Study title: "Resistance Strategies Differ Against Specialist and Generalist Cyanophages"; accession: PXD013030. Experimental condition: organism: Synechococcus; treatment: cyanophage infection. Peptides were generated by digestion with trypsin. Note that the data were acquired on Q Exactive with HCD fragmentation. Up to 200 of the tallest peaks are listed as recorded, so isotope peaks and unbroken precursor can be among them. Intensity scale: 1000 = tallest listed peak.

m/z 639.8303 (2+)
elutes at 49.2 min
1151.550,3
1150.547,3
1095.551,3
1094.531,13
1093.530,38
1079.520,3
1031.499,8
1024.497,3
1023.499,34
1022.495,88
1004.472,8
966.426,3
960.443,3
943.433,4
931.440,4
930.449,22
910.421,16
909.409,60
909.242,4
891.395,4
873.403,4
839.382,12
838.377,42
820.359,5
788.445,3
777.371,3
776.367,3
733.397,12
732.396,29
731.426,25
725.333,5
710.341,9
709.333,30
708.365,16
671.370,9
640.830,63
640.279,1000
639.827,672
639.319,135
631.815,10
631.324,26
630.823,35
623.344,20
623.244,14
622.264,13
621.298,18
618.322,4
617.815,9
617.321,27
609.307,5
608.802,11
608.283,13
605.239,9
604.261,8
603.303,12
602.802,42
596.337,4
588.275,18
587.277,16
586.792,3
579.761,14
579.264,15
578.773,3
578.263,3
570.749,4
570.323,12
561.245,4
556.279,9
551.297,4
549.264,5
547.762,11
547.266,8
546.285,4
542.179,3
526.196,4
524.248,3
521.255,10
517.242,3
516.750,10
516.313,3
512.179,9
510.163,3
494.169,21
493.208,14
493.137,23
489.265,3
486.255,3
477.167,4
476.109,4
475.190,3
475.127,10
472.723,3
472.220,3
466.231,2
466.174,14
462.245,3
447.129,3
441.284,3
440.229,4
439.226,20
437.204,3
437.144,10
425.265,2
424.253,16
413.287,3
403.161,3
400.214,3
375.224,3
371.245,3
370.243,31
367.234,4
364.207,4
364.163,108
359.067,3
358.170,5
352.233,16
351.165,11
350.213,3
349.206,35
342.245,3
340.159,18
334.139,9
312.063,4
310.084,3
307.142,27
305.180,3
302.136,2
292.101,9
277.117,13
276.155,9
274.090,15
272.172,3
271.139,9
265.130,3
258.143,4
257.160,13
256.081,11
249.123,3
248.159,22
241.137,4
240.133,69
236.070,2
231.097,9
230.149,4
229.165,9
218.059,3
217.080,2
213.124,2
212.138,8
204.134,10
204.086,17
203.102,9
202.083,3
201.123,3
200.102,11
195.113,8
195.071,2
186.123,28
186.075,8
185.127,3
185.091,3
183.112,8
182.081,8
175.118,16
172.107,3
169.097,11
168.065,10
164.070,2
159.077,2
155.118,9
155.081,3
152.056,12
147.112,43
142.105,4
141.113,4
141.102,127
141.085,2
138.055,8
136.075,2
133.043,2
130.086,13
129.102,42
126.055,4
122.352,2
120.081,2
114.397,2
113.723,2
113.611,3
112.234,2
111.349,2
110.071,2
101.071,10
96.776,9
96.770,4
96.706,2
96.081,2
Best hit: [+57.0215]-KALAETSGDTTK (tentative, 60%) / K[+57.0215]ALAETSGDTTK (doubtful, 30%)
These differ only in where the modification sits.
Observed mass: 1277.646 Da
Annotated peaks, assuming the first:
  147.112 y(1)
  248.159 y(2)
  349.206 y(3)
  521.255 y(5)
  608.283 y(6)
  709.333 y(7)
  838.377 y(8)
  909.409 y(9)
  1022.495 y(10)
  1093.530 y(11)
  547.266 y(11)++
  186.123 b(1)
  257.160 b(2)
  370.243 b(3)
  441.284 b(4)
  570.323 b(5)
  671.370 b(6)
  930.449 b(9)
  1031.499 b(10)
  129.102 y(1)-H2O
  130.086 y(1)-NH3
  230.149 y(2)-H2O
  820.359 y(8)-H2O
  891.395 y(9)-H2O
  240.133 b(2)-NH3
  352.233 b(3)-H2O
  424.253 b(4)-NH3
  229.165 a(2)
  342.245 a(3)
  413.287 a(4)
  630.823 prec-H2O++
  639.827 prec++
  302.136 internal-AET
  241.137 b(2)-NH3 13C
  350.213 y(3) 13C
  371.245 b(3) 13C
  631.324 prec-H2O++ 13C
  710.341 y(7) 13C
  839.382 y(8) 13C
  1023.499 y(10) 13C
  1024.497 y(10) 13C2
  1094.531 y(11) 13C